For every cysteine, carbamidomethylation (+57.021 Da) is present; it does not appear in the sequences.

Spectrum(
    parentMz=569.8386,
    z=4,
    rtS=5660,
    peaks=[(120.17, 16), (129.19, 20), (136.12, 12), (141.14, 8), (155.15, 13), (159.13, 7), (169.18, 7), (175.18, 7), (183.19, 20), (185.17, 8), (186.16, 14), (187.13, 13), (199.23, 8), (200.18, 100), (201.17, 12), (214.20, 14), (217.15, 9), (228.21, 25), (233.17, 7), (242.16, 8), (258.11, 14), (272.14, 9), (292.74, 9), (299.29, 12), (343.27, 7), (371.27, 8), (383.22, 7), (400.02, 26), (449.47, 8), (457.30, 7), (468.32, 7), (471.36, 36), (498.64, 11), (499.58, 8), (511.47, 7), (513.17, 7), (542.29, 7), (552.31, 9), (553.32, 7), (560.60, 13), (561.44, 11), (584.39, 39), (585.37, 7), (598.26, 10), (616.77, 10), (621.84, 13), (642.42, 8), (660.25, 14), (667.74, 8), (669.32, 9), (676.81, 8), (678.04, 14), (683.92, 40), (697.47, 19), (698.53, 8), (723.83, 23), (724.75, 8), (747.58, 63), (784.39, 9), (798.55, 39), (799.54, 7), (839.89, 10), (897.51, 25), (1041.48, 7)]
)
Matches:
1) NIADALGKPLGDLTVTILAKPR (almost certain)
Modifications: none | Explained intensity: 60% | Bonds covered: 13 of 21 | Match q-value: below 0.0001 | Residues whose order the peaks leave open: N1-I2, A5-L6, G7-K8, P9-L10, G11-T14, A19-K20
Assignments: 175.18: y1+ +R, 272.14: y2+ +P, 471.36: y4+ +AK, 584.39: y5+ +L, 292.74: y5++, 697.47: y6+ +I, 798.55: y7+ +T, 897.51: y8+ +V, 449.47: y8++, 642.42: y12++, 747.58: y14++ +PL, 839.89: y16++ +GK, 560.60: y16+++, 621.84: y18+++ +AL, 660.25: y19+++ +D, 683.92: y20+++ +A, 228.21: b2+ +NI, 299.29: b3+ +A, 598.26: b6+ +DAL, 669.32: b20+++, 468.32: b5-NH3+, 200.18: a2+, 457.30: a5+, 400.02: y7++ or y3+, 585.37: y5+ isotope, 698.53: y6+ isotope, 799.54: y7+ isotope

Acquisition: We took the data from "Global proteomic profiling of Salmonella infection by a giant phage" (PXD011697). Taxon: Salmonella phage SPN3US. The enzyme used for digestion was trypsin. Instrument | Orbitrap Fusion Lumos. Fragment masses are of low resolution, good to about 0.5 m/z.